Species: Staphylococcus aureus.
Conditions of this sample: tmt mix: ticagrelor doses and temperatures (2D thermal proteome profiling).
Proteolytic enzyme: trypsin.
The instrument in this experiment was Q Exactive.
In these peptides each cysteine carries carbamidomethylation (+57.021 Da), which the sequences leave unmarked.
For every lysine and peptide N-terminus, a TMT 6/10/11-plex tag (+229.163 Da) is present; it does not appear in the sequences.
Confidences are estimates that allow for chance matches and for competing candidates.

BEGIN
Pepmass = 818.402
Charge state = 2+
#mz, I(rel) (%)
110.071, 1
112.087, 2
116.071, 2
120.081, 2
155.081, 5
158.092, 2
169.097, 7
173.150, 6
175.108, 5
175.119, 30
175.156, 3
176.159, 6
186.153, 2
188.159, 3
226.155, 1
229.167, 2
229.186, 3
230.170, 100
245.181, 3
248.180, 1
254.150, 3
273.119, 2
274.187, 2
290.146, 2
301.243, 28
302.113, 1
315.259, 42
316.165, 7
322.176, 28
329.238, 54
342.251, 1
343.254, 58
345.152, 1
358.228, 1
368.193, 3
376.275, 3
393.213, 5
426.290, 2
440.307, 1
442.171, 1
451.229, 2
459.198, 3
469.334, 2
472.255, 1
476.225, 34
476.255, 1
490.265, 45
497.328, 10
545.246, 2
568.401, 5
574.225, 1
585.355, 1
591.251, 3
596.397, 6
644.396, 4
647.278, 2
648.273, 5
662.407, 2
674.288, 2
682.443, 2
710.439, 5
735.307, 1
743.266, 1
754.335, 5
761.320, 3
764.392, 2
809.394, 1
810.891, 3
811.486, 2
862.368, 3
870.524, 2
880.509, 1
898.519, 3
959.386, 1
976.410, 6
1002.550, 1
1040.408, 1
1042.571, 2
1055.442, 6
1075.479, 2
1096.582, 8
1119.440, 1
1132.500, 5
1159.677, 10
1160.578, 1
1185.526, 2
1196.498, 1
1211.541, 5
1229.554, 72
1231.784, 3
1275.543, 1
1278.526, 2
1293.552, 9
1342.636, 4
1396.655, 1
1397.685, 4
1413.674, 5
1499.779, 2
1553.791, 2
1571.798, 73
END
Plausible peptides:
1) LPGVNTSM[+15.9949]DWDR | 0.99
Mods: oxidation on M8
Explained intensity: 54%
Bond coverage: 11 of 11
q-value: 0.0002
Precursor neutral mass: 1634.789 Da
Residues whose order the peaks leave open: none
Matched peaks: 112.087 is imm R-NH3 | 158.092 is y1-NH3 | 175.119 is y1 | 230.170 is tag ion | 254.150 is internal-PGV | 273.119 is y2-NH3 | 290.146 is y2 | 315.259 is a1 | 343.254 is b1 | 368.193 is internal-PGVN | 440.307 is b2 | 459.198 is y3-NH3 | 469.334 is a3 | 476.225 is y3 | 497.328 is b3 | 568.401 is a4 | 574.225 is y4-NH3 | 591.251 is y4 | 596.397 is b4 | 647.278 is y11++ | 674.288 is y5-CH4SO | 682.443 is a5 | 710.439 is b5 | 761.320 is y6-CH4SO | 809.394 is p-H2O++ | 811.486 is b6 | 862.368 is y7-CH4SO | 870.524 is a7 | 880.509 is b7-H2O | 898.519 is b7 | 976.410 is y8-CH4SO | 1040.408 is y8 | 1075.479 is y9-CH4SO | 1096.582 is b9-CH4SO | 1132.500 is y10-CH4SO | 1160.578 is b9 | 1196.498 is y10 | 1229.554 is y11-CH4SO | 1275.543 is y11-H2O | 1293.552 is y11 | 1397.685 is b11-CH4SO